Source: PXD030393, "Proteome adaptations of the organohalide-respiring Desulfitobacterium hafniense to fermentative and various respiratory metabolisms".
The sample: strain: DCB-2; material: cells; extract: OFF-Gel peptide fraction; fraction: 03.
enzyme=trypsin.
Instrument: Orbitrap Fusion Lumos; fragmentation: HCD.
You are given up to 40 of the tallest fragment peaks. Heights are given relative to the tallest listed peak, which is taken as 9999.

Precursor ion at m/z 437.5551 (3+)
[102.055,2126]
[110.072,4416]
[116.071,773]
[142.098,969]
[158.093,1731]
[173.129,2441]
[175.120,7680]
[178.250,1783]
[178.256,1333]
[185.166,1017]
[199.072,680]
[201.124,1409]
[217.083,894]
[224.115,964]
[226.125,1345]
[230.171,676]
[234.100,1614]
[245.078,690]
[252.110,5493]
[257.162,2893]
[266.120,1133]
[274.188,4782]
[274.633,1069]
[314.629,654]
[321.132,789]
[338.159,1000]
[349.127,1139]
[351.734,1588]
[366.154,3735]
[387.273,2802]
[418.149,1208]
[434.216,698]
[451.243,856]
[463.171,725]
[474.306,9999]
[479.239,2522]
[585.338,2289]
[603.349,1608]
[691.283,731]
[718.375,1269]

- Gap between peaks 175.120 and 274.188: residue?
  Delta = 99.068; match: valine (V) (residue mass 99.068).

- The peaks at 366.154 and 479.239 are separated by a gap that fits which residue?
  The interval measures 113.085 and matches leucine or isoleucine (L/I), residue mass 113.084.

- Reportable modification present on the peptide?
  Negative.

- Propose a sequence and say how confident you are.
  GGHNLNDESLVR, probability 99%

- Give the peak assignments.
  y1 at 175.120, y2 at 274.188, y3 at 387.273, y4 at 474.306, y5 at 603.349, y6 at 718.375, b3 at 252.110, b4 at 366.154, b5 at 479.239, y1-17 at 158.093, y2-17 at 257.162, y5-18 at 585.338, b3-18 at 234.100, b4-17 at 349.127, b7-17 at 691.283, a3 at 224.115, a4 at 338.159, a5 at 451.243, internal SL-28 at 173.129, internal ES-18 at 199.072, internal SL at 201.124, internal ES at 217.083, internal DE at 245.078, E immonium at 102.055, H immonium at 110.072

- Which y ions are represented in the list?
  y1, y2, y3, y4, y5 and y6.

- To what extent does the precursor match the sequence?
  Theory gives m/z 437.5531; the error is then +4.6 ppm.